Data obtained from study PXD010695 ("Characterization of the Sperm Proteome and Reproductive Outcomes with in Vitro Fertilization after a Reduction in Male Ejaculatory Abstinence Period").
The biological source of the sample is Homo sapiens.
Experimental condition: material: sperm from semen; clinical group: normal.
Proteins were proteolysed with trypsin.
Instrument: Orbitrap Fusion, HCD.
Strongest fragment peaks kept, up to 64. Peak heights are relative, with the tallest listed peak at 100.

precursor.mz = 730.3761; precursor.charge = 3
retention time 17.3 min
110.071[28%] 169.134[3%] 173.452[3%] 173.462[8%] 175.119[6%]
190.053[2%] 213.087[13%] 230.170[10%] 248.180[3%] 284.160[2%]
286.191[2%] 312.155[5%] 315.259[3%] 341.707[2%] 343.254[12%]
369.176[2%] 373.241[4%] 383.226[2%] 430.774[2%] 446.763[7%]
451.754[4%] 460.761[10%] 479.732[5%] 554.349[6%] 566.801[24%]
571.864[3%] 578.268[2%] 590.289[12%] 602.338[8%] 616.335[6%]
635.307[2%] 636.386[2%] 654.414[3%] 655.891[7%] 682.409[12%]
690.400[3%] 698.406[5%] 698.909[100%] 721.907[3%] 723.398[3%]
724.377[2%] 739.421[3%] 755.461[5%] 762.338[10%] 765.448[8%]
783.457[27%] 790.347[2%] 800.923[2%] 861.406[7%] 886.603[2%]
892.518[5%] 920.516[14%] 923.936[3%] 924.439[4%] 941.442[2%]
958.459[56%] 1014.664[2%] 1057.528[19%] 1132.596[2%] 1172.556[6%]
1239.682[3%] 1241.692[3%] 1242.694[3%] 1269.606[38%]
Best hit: [TMT6plex]-LPNQTHPDVPVGDESQAR
Confidence: 99%
Mods: a TMT 6/10/11-plex tag on the N-terminus | Chemical formula: C90[13C]4H150N27[15N]O32 | Precursor error: -0.5 ppm | Bonds covered: 12 of 17 | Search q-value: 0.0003 | Taxon: Homo sapiens | Neutral mass: 2188.106 Da | Order not shown by the fragments: P2-N3, G12-D13, E14-A17
Fragment annotation: 958.459 (y(9)); 1269.606 (y(12)); 110.071 (immonium H); 783.457 (b(5)); 566.801 (b(8)²⁺); 1057.528 (y(10)); 920.516 (b(6)); 213.087 (int PD); 343.254 (b(1)); 590.289 (y(5)); 682.409 (b(4)); 230.170 (cleaved tag); 762.338 (y(7)); 460.761 (b(6)²⁺); 765.448 (b(5)-H2O); 861.406 (y(8)); 175.119 (y(1)); 554.349 (b(3)); 616.335 (b(9)²⁺); 1172.556 (y(11)); 892.518 (a(6)); 479.732 (y(9)²⁺); 755.461 (a(5)); 312.155 (int PDV); 924.439 (y(17)²⁺ 13C); 451.754 (b(6)-H2O²⁺); 315.259 (a(1)); 923.936 (y(17)²⁺); 654.414 (a(4)); 578.268 (y(11)-NH3²⁺); 724.377 (prec-H2O³⁺); 369.176 (int PVGD); 1132.596 (b(8)); 635.307 (y(12)²⁺)